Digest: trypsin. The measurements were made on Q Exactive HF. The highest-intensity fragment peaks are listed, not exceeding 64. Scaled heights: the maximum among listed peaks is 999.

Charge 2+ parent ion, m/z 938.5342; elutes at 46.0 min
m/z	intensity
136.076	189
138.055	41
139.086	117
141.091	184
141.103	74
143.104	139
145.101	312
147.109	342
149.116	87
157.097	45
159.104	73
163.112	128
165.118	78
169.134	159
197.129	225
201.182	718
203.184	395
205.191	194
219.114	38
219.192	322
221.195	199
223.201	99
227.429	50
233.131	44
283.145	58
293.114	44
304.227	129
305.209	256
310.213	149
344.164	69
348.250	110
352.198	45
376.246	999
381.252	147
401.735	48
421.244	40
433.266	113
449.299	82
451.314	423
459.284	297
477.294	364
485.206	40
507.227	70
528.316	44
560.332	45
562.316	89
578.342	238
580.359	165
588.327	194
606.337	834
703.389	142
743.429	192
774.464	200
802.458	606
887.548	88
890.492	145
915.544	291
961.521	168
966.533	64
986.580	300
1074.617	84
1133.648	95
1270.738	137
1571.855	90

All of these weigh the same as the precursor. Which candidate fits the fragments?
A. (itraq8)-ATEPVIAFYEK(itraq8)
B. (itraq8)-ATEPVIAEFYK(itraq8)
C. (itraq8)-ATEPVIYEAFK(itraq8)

A
Tally of matched b and y ions: 15 for A, 12 for B and 10 for C.

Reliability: firm
Peak labels: 451.314 y1, 580.359 y2, 743.429 y3, 890.492 y4, 961.521 y5, 1074.617 y6, 1270.738 y8, 376.246 b1, 477.294 b2, 606.337 b3, 703.389 b4, 802.458 b5, 915.544 b6, 986.580 b7, 1133.648 b8, 459.284 b2-H2O, 588.327 b3-H2O, 348.250 a1, 449.299 a2, 578.342 a3, 774.464 a5, 887.548 a6, 169.134 int. PV-CO, 197.129 int. PV, 219.114 int. AF, 293.114 int. YE, 310.213 int. PVI, 528.316 int. PVIAF, 136.076 Y immonium, 305.209 tag ion